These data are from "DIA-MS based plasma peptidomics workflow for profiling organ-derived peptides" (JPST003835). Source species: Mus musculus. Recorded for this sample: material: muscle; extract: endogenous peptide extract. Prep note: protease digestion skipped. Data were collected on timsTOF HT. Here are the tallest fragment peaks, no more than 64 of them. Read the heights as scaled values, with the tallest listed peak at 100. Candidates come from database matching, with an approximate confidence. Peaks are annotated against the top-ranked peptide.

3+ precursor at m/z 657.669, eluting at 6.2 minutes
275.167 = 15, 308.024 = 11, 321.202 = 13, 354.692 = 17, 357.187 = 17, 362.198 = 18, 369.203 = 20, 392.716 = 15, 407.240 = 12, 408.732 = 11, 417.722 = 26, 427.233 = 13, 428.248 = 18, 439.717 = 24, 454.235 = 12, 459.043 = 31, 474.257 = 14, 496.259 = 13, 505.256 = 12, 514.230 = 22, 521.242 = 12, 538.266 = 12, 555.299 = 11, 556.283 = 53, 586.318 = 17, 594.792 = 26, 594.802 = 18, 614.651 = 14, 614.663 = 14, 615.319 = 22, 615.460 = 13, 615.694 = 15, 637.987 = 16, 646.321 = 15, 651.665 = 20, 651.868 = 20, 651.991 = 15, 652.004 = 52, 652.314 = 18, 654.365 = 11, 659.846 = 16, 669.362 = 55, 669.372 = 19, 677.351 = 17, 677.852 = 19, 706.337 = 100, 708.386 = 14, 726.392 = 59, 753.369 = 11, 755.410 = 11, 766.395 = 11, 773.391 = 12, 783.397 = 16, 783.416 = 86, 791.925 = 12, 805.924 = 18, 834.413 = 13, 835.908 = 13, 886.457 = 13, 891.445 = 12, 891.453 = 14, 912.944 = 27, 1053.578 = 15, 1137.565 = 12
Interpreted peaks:
- 706.337: y7+
- 783.416: b8+
- 726.392: b7+
- 556.283: b5+
- 912.944: b19++
- 417.722: y8++
- 594.792: y12++
- 651.665: precursor-H2O+++
- 669.372: b6+
- 362.198: y4+
- 357.187: b3+
- 354.692: b7-H2O++
- 651.991: precursor-NH3+++
- 275.167: y3+
- 614.651: y19+++
- 891.453: y9+
- 708.386: b7-H2O+
- 496.259: b10-H2O++
- 1137.565: b12+
- 505.256: b10++
- 538.266: b5-H2O+
- 766.395: b8-NH3+
Peptide matches:
  EARAQIGGPEAGKSEQSGAK (prob. 99%)
Elemental formula: C80H135N27O31 | Monoisotopic mass: 1969.9817 Da | Cleavages seen: 13 of 19 | Taxon: Mus musculus | Order taken from the database: A2-R3, A4-Q5, P9-E10, S14-Q16, G18-A19